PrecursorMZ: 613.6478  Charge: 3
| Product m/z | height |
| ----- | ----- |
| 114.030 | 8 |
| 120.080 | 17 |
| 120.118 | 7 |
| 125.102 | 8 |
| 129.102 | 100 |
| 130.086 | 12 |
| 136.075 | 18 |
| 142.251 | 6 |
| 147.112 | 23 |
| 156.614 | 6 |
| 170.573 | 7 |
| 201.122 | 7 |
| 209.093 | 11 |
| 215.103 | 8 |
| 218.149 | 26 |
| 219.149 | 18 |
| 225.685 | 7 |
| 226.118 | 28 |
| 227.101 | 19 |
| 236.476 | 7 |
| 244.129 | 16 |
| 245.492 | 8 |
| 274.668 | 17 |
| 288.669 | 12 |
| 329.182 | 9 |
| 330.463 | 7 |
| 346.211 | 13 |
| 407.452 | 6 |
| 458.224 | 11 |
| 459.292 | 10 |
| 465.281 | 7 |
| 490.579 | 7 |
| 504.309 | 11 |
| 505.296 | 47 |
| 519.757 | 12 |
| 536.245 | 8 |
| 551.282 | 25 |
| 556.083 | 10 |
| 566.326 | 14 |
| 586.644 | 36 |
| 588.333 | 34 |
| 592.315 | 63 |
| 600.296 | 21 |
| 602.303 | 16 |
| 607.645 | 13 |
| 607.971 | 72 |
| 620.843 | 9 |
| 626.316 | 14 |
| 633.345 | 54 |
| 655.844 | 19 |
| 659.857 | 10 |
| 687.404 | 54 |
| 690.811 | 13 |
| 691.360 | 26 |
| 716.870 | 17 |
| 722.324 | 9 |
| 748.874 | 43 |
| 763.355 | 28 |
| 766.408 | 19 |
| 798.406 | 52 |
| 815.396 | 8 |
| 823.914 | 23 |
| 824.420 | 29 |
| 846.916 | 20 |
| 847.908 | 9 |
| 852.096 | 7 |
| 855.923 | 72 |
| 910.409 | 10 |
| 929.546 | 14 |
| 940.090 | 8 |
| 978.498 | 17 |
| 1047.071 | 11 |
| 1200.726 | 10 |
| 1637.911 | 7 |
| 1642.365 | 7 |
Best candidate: KDVDAAYM(ox)NKVELQAK [highly likely]
PTMs: oxidation on M8 | Molecular formula: C79H131N21O27S | Precursor mass error: -1.5 ppm | Matched intensity: 61% | Backbone bonds with an ion: 14 of 15 | Order taken from the database: N9-K10
Labelled peaks:
- 129.102: y1-H2O+
- 130.086: y1-NH3+
- 136.075: immonium Y
- 147.112: y1+
- 201.122: y2-NH3+
- 215.103: DV internal
- 218.149: y2+
- 226.118: b2-H2O+
- 227.101: b2-NH3+
- 244.129: b2+
- 329.182: y3-NH3+
- 346.211: y3+
- 458.224: b4+
- 459.292: y4+
- 465.281: y8++
- 588.333: y5+
- 592.315: prec-CH4SO+++
- 600.296: b6+
- 607.645: prec-H2O+++
- 607.971: prec-NH3+++
- 626.316: b11++
- 655.844: y11++
- 687.404: y6+
- 691.360: y12++
- 716.870: y13-CH4SO++
- 748.874: y13++
- 763.355: b7+
- 766.408: y14-CH4SO++
- 798.406: y14++
- 846.916: b15++
- 855.923: y15++
- 910.409: b8+
- 929.546: y8+

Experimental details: Organism(s): Homo sapiens. Proteolysis: trypsin. The spectra were recorded with HCD fragmentation.